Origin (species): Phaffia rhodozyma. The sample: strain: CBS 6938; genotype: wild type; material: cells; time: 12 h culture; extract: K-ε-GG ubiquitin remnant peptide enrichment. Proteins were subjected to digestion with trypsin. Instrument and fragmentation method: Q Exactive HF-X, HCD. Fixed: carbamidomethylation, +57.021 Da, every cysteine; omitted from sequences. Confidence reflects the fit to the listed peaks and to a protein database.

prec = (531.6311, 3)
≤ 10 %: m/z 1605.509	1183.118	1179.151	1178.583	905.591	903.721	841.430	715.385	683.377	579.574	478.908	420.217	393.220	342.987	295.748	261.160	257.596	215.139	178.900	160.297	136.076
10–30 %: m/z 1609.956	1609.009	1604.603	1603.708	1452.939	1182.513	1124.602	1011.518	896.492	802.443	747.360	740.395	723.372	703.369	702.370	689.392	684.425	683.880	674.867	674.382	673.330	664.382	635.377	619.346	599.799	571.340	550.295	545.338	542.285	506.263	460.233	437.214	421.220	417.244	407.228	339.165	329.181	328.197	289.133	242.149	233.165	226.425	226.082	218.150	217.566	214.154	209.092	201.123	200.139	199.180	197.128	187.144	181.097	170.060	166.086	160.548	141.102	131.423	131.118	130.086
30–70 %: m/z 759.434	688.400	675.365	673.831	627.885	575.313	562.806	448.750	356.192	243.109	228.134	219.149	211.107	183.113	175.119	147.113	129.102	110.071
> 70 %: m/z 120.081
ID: LNQIIDHALGTAQAK
Confidence: secure, 99%
PTMs: none
Share of listed intensity explained: 40%
Backbone bonds with an ion: 12 of 14
Protein match: Fatty acid synthase subunit alpha (A0A0F7SEZ3)
Protein positions: 81-95
Taxon: Phaffia rhodozyma
Order not fixed by the main ion series: G10-T11, A12-Q13
What each peak is: y1 (147.11), y2 (218.15), y4 (417.24), y6 (575.31), y7 (688.40), y8 (759.43), y9 (896.49), y9^2+ (448.75), y10 (1011.52), y10^2+ (506.26), y11 (1124.60), y11^2+ (562.81), y12^2+ (619.35), y13^2+ (683.38), y14^2+ (740.40), b2 (228.13), b3 (356.19), y1-18 (129.10), y1-17 (130.09), y2-17 (201.12), y3-17 (329.18), y13-17^2+ (674.87), b2-17 (211.11), b3-17 (339.17), a2 (200.14), a3 (328.20), ALG internal (242.15), IDHA internal (437.21), imm(H) (110.07), y13-17^2+ iso1 (675.37), y13^2+ iso1 (683.88)